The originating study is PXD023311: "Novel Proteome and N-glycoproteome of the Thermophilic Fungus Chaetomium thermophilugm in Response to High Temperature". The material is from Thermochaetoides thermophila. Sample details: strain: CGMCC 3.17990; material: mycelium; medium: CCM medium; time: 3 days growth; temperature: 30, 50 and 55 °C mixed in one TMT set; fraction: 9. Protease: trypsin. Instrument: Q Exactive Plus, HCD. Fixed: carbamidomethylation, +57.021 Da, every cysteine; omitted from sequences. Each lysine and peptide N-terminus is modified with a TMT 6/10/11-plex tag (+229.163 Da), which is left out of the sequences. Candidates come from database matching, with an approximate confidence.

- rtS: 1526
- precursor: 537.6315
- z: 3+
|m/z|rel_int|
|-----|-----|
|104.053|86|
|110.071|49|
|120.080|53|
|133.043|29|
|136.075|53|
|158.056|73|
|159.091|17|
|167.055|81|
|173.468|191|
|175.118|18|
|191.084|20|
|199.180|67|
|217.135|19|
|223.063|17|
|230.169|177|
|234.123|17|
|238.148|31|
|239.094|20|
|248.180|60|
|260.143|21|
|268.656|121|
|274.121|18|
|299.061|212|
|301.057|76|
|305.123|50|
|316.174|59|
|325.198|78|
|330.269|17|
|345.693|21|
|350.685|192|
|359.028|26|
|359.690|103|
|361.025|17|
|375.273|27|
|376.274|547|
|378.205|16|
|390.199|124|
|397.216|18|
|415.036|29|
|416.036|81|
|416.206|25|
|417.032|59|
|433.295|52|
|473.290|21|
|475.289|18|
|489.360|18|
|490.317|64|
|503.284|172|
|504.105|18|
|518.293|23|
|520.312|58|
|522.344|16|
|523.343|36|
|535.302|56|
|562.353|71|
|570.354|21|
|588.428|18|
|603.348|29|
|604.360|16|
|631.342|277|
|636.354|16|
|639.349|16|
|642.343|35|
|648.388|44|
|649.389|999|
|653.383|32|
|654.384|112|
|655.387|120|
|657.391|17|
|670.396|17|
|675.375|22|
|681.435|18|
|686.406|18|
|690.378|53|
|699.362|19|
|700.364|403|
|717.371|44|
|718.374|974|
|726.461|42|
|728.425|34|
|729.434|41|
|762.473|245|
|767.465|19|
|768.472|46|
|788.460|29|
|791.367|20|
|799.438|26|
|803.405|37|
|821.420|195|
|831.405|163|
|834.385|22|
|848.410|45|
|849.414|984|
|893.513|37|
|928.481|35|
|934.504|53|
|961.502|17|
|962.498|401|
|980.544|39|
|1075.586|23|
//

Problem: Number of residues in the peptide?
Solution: Residues: 9.

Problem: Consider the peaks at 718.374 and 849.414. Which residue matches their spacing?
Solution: Observed difference: 131.040. Matching residue: methionine (M). Residue mass: 131.040.

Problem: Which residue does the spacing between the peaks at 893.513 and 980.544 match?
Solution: Observed difference: 87.031. Matching residue: serine (S). Residue mass: 87.032.

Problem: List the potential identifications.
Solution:
  CLQSMIICK (99%)

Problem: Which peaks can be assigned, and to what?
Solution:
104.053 M immonium
133.043 C(cam) immonium
230.169 whole tag
260.143 y2-NH3^2
268.656 y2^2
274.121 internal IC
325.198 y3^2
376.274 y1
390.199 b1
475.289 a2
503.284 b2
518.293 y2-H2O
603.348 a3
631.342 b3
649.389 y3
690.378 a4
700.364 b4-H2O
718.374 b4
762.473 y4
821.420 a5
831.405 b5-H2O
849.414 b5
893.513 y5
934.504 a6
962.498 b6
980.544 y6
1075.586 b7